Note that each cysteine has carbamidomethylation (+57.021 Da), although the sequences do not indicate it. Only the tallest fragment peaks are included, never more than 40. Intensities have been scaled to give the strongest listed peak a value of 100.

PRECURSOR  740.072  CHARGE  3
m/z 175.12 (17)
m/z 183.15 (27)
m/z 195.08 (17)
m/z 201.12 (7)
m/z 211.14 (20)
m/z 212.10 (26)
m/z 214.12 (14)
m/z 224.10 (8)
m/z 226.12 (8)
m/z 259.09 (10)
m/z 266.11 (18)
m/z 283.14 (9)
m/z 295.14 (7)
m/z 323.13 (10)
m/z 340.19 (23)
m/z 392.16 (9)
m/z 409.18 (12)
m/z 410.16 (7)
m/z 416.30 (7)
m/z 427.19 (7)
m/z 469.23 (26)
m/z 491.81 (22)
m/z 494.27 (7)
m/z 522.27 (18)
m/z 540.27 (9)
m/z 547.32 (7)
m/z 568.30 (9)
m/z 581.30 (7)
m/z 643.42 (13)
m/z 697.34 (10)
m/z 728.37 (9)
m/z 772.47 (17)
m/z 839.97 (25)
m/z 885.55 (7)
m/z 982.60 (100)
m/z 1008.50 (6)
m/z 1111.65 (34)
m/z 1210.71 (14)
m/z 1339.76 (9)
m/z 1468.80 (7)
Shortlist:
* NPAGSIPLEEVEPIENILKR (confidence 99%)
Mods: none
Observed mass: 2217.194 Da
Fragment ions:
m/z 175.12: y_1
m/z 183.15: int. IP-CO
m/z 195.08: b_2-NH3
m/z 201.12: int. SI
m/z 211.14: int. IP
m/z 212.10: b_2
m/z 226.12: int. PAG
m/z 259.09: int. EE
m/z 266.11: b_3-NH3
m/z 283.14: b_3
m/z 323.13: b_4-NH3
m/z 340.19: int. PLE
m/z 409.18: b_5-H2O
m/z 410.16: b_5-NH3
m/z 416.30: y_3
m/z 427.19: b_5
m/z 469.23: int. PLEE
m/z 491.81: y_8²⁺
m/z 522.27: b_6-H2O
m/z 540.27: b_6
m/z 547.32: y_9-H2O²⁺
m/z 568.30: int. PLEEV
m/z 643.42: y_5
m/z 697.34: int. PLEEVE
m/z 772.47: y_6
m/z 839.97: y_14²⁺
m/z 885.55: y_7
m/z 982.60: y_8
m/z 1008.50: b_10
m/z 1111.65: y_9
m/z 1210.71: y_10
m/z 1339.76: y_11
m/z 1468.80: y_12

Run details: The biological material was derived from Aliivibrio salmonicida LFI1238. Conditions of this sample: strain: LFI1238; medium: minimal medium with 1% beta-chitin as sole carbon source; time: mid-exponential phase. The digest was prepared with trypsin. The mass spectrometer used was Q Exactive, with HCD as the fragmentation method.